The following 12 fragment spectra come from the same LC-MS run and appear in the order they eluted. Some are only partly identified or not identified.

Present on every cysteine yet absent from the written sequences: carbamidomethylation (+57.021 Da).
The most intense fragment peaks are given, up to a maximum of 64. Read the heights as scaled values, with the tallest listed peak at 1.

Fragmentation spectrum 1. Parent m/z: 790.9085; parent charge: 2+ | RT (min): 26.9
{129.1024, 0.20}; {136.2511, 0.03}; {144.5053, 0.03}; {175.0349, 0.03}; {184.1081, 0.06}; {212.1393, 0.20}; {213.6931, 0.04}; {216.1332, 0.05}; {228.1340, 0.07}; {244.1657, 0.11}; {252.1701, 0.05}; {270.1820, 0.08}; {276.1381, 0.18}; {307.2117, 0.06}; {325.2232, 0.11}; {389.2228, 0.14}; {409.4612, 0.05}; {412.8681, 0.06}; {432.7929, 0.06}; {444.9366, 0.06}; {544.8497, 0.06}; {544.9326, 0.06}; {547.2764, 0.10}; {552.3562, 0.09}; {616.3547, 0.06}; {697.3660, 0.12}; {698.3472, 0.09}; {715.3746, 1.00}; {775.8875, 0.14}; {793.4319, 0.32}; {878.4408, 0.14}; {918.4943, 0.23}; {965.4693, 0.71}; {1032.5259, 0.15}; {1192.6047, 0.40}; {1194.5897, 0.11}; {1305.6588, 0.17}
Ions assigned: 547.2764 is y5, 715.3746 is y7 +PA, 878.4408 is y8 +Y, 965.4693 is y9 +S, 1192.6047 is y11 +NI, 1305.6588 is y12 +L, 276.1381 is b2 +M[+15.9949]K, 389.2228 is b3 +L, 616.3547 is b5 +NI, 129.1024 is y1-H2O, 697.3660 is y7-H2O, 698.3472 is y7-NH3, 212.1393 is b2-CH4SO, 325.2232 is b3-CH4SO, 228.1340 is int LN
Top hit: M[+15.9949]KLNISYPANGTQK
Match probability: 90%
Residues the ladder does not order: M1-K2, N4-I5, P8-A9, N10-K14

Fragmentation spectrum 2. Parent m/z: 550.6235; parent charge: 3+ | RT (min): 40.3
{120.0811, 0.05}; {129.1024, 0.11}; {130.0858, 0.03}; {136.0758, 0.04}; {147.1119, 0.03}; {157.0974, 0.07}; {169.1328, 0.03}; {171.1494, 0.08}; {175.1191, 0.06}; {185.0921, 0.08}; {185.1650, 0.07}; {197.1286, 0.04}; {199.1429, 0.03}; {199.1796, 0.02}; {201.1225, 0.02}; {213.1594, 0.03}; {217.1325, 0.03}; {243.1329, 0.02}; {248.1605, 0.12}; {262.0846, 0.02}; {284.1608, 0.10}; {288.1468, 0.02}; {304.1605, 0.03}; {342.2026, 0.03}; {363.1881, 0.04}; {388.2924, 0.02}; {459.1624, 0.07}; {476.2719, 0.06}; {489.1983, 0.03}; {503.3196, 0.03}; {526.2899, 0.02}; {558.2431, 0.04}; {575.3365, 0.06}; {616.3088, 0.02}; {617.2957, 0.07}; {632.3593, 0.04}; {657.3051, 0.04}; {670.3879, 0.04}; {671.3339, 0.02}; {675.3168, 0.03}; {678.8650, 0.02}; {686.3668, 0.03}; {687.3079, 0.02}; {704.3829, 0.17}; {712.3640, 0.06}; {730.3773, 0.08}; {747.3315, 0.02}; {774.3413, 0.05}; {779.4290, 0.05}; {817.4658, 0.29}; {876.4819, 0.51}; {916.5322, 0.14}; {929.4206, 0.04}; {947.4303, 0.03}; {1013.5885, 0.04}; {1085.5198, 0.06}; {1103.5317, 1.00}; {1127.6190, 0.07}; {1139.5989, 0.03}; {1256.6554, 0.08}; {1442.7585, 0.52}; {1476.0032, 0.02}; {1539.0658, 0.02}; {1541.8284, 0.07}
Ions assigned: 147.1119 is y1 +K, 388.2924 is y3 +KL, 503.3196 is y4 +D, 632.3593 is y5 +E, 779.4290 is y6 +F, 876.4819 is y7 +P, 199.1429 is b2 +VV, 675.3168 is b6, 129.1024 is y1-H2O, 130.0858 is y1-NH3, 657.3051 is b6-H2O, 171.1494 is a2, 120.0811 is Imm-F
Top hit: VVCTNTVPFEDKLK
Match probability: 99%
Residues the ladder does not order: C3-T6, K12-L13
Probable co-eluting peptide: SPVIEVIDTK (2+), giving 185.0921 is b2, 248.1605 is y2, 284.1608 is b3, 363.1881 is y3, 476.2719 is y4, 526.2899 is b5, 575.3365 is y5, 704.3829 is y6, 817.4658 is y7, 916.5322 is y8, 1013.5885 is y9

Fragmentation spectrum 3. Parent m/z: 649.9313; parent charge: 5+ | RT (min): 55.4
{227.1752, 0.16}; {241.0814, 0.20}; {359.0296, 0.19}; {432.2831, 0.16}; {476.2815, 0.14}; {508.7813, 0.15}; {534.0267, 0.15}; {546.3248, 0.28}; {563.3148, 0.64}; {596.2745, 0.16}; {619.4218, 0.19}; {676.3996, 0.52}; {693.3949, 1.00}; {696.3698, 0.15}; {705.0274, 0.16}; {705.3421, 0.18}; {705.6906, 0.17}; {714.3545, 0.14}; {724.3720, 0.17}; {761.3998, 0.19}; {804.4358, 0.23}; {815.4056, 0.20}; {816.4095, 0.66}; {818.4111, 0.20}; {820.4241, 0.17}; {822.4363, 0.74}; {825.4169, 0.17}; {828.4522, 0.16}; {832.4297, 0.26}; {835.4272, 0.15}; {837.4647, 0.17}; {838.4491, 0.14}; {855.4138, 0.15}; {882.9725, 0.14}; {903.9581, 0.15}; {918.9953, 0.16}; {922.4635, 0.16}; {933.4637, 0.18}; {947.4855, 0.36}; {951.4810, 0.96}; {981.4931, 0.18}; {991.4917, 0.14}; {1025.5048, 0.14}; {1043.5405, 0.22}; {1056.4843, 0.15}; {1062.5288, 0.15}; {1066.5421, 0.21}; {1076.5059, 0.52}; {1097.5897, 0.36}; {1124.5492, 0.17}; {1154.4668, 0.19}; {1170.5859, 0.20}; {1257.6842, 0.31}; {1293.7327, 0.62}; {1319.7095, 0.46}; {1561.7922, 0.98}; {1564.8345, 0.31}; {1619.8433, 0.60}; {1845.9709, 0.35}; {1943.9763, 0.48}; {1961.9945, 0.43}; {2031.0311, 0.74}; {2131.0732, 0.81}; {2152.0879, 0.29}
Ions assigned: 432.2831 is y4, 546.3248 is y5 +N, 693.3949 is y6 +F, 822.4363 is y7 +E, 951.4810 is y8 +E, 933.4637 is y8-H2O, 696.3698 is b7-H2O, 1319.7095 is b12-H2O, 1961.9945 is b19-NH3, 981.4931 is b19-NH3++
Top hit: QIGTDAKHPLYLVFHGGSGSTQEEFNTAIK
Match probability: 60%

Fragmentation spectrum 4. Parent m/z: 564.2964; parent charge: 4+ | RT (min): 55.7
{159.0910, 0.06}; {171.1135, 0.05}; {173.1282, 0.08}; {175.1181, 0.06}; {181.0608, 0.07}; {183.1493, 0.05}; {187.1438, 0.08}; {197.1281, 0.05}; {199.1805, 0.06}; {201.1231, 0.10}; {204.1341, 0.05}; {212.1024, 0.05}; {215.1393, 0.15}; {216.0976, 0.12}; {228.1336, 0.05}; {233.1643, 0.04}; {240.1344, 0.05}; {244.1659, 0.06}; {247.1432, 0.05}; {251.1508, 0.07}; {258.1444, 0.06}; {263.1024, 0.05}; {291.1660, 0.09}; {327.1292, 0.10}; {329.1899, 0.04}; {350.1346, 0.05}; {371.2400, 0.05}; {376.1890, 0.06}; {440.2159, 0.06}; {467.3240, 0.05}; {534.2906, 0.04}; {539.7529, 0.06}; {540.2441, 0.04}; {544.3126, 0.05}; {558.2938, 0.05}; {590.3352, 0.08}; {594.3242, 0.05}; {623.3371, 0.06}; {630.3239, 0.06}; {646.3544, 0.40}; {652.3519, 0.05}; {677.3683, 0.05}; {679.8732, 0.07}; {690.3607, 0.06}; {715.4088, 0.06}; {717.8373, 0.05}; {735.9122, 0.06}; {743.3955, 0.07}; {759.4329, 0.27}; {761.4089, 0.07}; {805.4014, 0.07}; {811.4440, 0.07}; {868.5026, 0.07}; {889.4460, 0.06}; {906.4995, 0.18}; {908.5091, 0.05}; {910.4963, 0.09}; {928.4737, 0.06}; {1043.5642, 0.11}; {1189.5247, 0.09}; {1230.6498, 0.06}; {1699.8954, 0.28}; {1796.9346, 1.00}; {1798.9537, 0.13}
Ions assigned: 204.1341 is y2 +GK, 291.1660 is y3 +S, 646.3544 is y7, 759.4329 is y8 +I, 906.4995 is y9 +F, 1043.5642 is y10 +H, 735.9122 is y13++ +IKW, 1699.8954 is y15 +ND, 1796.9346 is y16 +P, 216.0976 is b2 +SQ, 258.1444 is y5-NH3++, 327.1292 is b3-H2O, 440.2159 is b4-H2O, 171.1135 is int IG, 212.1024 is int PN, 228.1336 is int IGG, 159.0910 is Imm-W
Top hit: SQELPNDIKWHFIGGLQSGK
Match probability: 99%
Residues the ladder does not order: S1-Q2, E3-L4, N6-D7, I8-W10, G14-Q17, G19-K20

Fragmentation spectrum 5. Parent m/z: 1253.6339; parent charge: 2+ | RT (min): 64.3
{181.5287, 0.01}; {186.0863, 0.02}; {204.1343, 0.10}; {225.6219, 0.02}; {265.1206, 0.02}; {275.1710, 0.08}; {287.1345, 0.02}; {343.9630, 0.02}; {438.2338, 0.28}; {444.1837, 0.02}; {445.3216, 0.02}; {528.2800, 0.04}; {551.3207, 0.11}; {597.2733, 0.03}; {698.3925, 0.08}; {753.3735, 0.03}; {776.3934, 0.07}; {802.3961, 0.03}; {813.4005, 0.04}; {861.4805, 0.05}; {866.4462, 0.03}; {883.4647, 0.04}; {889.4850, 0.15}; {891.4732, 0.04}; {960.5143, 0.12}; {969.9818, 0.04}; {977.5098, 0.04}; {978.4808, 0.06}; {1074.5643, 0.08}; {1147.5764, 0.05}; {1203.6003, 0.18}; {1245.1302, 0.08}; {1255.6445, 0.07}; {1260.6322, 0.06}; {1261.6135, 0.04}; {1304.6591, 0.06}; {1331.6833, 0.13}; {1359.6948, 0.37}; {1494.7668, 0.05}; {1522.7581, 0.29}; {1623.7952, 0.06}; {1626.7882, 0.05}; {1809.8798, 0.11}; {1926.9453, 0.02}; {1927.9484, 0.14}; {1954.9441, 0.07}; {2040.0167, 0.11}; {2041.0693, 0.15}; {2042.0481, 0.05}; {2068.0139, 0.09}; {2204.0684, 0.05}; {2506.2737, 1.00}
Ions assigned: 204.1343 is y2 +GK, 275.1710 is y3 +A, 438.2338 is y4 +Y, 551.3207 is y5 +I, 698.3925 is y6 +F, 883.4647 is y8 +GQ, 1147.5764 is y10 +YT, 528.2800 is b4, 776.3934 is b6 +TF, 889.4850 is b7 +I, 960.5143 is b8 +A, 1074.5643 is b9 +N, 1203.6003 is b10 +E, 1260.6322 is b11 +G, 1359.6948 is b12 +V, 1522.7581 is b13 +Y, 1623.7952 is b14 +T, 978.4808 is b17++ +GQF, 866.4462 is y8-NH3, 753.3735 is b13-NH3++, 969.9818 is b17-NH3++, 861.4805 is a7, 1494.7668 is a13, 1245.1302 is prec-NH3++, 2506.2737 is prec, 186.0863 is int AN, 265.1206 is int YT, 287.1345 is int TGQ
Top hit: LREETFIANEGVYTGQFIYAGK
Match probability: 99%
Residues the ladder does not order: L1-E4, T5-F6, G15-Q16, G21-K22

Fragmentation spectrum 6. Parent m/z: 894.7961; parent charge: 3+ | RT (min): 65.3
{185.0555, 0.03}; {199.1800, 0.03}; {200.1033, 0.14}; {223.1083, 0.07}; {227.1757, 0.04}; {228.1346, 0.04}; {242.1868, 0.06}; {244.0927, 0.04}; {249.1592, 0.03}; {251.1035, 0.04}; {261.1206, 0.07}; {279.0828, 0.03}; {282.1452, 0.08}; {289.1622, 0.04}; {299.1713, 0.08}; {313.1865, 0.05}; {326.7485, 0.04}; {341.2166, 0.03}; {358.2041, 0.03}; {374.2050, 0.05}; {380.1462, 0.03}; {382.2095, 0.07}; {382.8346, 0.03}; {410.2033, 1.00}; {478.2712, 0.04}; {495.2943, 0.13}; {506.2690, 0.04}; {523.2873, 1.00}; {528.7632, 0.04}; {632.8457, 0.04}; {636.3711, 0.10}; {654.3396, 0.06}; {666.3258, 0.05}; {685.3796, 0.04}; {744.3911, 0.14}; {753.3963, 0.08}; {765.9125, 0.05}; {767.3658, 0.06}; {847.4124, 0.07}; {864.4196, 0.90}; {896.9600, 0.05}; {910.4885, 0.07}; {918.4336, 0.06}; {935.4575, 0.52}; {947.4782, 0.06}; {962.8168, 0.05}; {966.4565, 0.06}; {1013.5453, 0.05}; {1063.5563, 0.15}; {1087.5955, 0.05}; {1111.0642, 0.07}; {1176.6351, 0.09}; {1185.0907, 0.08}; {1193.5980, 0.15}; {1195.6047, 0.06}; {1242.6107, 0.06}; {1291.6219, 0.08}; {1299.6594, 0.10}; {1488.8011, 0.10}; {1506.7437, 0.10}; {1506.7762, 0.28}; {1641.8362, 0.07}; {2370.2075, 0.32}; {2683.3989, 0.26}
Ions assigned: 289.1622 is y2 +NR, 666.3258 is y5 +TFE, 767.3658 is y6 +T, 864.4196 is y7 +P, 935.4575 is y8 +A, 1063.5563 is y9 +K, 1176.6351 is y10 +I, 1185.0907 is y19++, 1242.6107 is y20++ +D, 1506.7437 is b12, 918.4336 is y8-NH3
Top hit: VVDPFTRKDWFDIKAPTTFENR
Match probability: 90%
Residues the ladder does not order: P4-D12, T18-E20, N21-R22

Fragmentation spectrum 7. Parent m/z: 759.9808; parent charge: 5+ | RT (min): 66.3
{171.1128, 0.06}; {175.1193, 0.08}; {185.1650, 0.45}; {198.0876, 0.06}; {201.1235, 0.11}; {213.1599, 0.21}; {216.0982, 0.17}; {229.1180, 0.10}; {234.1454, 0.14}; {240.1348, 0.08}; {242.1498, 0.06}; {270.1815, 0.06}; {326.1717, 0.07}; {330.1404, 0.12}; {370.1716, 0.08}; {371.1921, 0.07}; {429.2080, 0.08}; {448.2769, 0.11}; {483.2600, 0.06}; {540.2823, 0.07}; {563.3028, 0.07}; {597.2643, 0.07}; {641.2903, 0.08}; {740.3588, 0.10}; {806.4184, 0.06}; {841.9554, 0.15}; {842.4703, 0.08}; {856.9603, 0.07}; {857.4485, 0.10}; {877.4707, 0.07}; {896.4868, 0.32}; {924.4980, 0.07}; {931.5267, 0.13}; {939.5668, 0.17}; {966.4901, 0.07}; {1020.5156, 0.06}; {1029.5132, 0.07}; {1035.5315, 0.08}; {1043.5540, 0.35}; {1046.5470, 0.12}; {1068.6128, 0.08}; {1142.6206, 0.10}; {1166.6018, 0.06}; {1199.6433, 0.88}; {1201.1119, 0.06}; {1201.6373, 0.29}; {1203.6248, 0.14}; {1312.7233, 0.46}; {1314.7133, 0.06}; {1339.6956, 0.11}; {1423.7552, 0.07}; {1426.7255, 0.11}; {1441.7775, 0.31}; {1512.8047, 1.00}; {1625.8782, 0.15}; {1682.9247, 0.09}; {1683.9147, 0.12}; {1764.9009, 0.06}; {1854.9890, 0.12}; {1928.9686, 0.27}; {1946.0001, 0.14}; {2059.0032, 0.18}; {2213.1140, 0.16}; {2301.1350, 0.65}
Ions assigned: 175.1193 is y1 +R, 931.5267 is y8, 1046.5470 is y9 +D, 1339.6956 is y12 +HGV, 1426.7255 is y13 +S, 806.4184 is y15++ +GK, 856.9603 is y16++ +T, 1928.9686 is y18 +SE, 1029.5132 is y19++ +E, 2301.1350 is y22 +SGV, 216.0982 is b2 +SQ, 330.1404 is b3 +N, 429.2080 is b4 +V, 1020.5156 is y19-H2O++, 198.0876 is b2-H2O, 326.1717 is int PID, 641.2903 is int PIDWE, 740.3588 is int PIDWEV
Top hit: SQNVPIDWEVVEVSGVESETGKSHGVDEAVESLKR
Match probability: 90%
Residues the ladder does not order: S1-Q2, P5-V13, S14-V16, S18-E19, G21-K22, H24-V26, E28-K34

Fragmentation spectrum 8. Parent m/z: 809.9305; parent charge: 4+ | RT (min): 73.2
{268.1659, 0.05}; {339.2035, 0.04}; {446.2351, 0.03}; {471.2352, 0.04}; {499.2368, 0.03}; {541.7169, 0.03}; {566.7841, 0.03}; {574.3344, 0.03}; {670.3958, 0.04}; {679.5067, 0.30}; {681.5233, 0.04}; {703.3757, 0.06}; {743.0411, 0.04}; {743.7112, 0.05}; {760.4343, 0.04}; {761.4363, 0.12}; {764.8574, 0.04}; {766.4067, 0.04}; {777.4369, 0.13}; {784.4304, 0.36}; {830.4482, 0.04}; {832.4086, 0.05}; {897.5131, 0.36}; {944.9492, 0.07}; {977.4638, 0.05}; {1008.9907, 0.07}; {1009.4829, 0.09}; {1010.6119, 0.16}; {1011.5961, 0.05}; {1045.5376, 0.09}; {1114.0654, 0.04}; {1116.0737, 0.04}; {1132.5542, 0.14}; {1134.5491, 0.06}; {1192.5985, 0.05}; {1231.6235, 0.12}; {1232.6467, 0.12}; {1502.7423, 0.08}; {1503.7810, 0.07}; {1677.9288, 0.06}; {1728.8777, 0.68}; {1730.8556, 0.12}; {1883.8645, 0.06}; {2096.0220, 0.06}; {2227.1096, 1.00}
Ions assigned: 446.2351 is y4, 574.3344 is y5 +K, 703.3757 is y6 +E, 832.4086 is y7 +E, 1045.5376 is y9 +NV, 1132.5542 is y10 +S, 566.7841 is y10++, 1231.6235 is y11 +V, 1728.8777 is y16, 944.9492 is y17++ +C, 1008.9907 is y19++ +GA, 2227.1096 is y21 +PL, 1114.0654 is y21++, 743.0411 is y21+++, 670.3958 is b7, 784.4304 is b8 +N, 897.5131 is b9 +I, 1010.6119 is b10 +L, 766.4067 is b8-H2O, 268.1659 is int PLG, 339.2035 is int PLGA, 499.2368 is int PLGAC
Top hit: KASLNVGNILPLGACPEGTIVSNVEEKVGDR
Match probability: 90%
Residues the ladder does not order: K1-G7, P11-L12, G13-A14, P16-I20, N23-V24, V28-R31

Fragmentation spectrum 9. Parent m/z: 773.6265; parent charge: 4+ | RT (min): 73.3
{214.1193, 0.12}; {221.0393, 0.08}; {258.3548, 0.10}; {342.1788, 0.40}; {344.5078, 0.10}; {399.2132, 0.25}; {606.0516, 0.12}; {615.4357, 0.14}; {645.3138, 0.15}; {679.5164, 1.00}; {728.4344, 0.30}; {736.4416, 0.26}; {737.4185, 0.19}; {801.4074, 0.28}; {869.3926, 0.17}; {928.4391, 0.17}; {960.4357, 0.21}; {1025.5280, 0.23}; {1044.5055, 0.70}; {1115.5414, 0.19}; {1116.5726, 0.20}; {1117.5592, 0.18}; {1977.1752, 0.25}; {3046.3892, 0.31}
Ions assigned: 399.2132 is y3 +SHR, 645.3138 is y5 +M[+15.9949]V, 801.4074 is y7 +GV, 1044.5055 is y9 +GW, 1115.5414 is y10 +A, 214.1193 is b2 +VN, 342.1788 is b3 +Q, 1025.5280 is b10-H2O
Top hit: VNQIGTLTESIQAANDSYAAGWGVM[+15.9949]VSHR
Match probability: 90%
Residues the ladder does not order: V1-N2, I4-A19, G21-W22, G23-V24, M25-V26, S27-R29

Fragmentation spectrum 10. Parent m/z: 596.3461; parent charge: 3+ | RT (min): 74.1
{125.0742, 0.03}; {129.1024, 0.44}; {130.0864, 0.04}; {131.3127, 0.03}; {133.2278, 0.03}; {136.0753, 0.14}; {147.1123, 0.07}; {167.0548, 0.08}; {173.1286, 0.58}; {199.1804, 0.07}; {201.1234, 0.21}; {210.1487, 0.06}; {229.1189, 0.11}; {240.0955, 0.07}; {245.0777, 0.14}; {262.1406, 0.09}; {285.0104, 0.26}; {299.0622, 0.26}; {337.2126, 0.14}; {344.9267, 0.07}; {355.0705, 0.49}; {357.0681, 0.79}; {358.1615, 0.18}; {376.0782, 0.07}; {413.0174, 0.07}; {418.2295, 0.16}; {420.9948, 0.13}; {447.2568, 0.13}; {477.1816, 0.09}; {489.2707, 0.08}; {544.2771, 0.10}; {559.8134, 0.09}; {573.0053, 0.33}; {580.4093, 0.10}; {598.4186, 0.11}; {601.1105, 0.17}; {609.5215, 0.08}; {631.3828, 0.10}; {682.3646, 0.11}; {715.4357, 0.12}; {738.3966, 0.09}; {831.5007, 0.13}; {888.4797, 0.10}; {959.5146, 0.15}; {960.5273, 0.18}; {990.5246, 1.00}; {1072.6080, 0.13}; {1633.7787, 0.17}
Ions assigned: 147.1123 is y1 +K, 262.1406 is y2 +D, 418.2295 is y4 +GV, 489.2707 is y5 +A, 715.4357 is y7 +LI, 888.4797 is b8, 959.5146 is b9 +A, 1072.6080 is b10 +L, 129.1024 is y1-H2O, 130.0864 is y1-NH3
Top hit: LMSRPFGVALLIAGVDK
Match probability: 90%
Residues the ladder does not order: L1-V8, G14-V15

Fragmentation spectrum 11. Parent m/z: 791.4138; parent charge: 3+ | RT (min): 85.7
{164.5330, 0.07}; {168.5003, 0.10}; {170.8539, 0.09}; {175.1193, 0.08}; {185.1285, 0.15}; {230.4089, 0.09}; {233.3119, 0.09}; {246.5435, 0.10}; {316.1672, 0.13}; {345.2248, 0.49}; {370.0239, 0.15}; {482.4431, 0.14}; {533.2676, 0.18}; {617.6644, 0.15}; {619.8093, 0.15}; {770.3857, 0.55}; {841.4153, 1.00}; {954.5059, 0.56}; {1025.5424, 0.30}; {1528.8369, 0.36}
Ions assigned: 175.1193 is y1 +R, 345.2248 is y3 +GL, 770.3857 is y6 +FYD, 841.4153 is y7 +A, 954.5059 is y8 +L, 1025.5424 is y9 +A, 185.1285 is b2 +AI, 533.2676 is b5 +QYG, 316.1672 is int PAF
Top hit: AIQYGIPTPAFSTALAFYDGLR
Match probability: 90%
Residues the ladder does not order: A1-I2, Q3-G5, I6-T13, F17-D19, G20-L21

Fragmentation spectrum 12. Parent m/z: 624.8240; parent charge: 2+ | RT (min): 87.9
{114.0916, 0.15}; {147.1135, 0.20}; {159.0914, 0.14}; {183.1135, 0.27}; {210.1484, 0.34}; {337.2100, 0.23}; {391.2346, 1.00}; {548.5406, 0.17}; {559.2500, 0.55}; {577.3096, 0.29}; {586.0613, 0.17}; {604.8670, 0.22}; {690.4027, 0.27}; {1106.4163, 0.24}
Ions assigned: 147.1135 is y1 +K, 391.2346 is y3 +PF, 577.3096 is y4 +W, 690.4027 is y5 +L, 559.2500 is b5, 183.1135 is a2, 159.0914 is Imm-W
Top hit: [-17.0265]-QVSNFLWPFK
Match probability: 90%
Residues the ladder does not order: Q1-F5, P8-F9

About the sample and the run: The sample was prepared from Candida albicans. The study develops mass spectrometry and bioinformatics pipelines to detect low-level amino acid misincorporation across the Candida albicans proteome. It compares a wild-type strain with an engineered strain that misincorporates leucine at high levels at CUG codons. Each lysate was split into 8 gel fractions, and the fractions were reinjected using exclusion lists. The sample: strain: T0; genotype: wild type; material: cells; medium: YPD; time: exponential phase (OD 1.0-1.5). Digestion protease: trypsin. Run on Q Exactive.